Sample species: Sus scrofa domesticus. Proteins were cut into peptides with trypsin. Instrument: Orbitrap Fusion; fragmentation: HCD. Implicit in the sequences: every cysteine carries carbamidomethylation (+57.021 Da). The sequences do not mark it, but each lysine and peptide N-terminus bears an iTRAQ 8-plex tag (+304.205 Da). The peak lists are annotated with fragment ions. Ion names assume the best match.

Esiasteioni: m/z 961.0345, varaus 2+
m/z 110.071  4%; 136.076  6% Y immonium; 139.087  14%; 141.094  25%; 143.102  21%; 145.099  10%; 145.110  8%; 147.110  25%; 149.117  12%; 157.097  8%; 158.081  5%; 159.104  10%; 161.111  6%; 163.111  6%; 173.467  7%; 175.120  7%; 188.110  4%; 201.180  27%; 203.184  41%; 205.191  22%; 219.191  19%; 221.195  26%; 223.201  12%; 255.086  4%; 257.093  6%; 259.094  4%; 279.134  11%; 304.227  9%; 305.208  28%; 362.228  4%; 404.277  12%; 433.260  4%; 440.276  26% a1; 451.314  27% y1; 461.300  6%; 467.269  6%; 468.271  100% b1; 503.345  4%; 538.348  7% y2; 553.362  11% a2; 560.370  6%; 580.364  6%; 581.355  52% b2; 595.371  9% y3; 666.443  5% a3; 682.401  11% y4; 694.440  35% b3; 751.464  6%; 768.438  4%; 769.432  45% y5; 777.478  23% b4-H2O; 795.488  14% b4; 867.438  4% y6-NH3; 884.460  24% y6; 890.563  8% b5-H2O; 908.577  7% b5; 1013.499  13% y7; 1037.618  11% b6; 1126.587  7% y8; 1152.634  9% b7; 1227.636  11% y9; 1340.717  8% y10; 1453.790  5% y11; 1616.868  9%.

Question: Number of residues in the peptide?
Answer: A total of 12 residues.

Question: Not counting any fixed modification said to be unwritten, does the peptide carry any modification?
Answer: Yes, the peptide is modified: deamidation on N7.

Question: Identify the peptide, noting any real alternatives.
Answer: YILTIEN[Deamidated]SSGSK (confidence 0.99)

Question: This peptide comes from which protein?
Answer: Titin (A0A480SN35), residues 16704 to 16715; it is shared, with other genes numbering 19.

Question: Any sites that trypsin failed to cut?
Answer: No, none.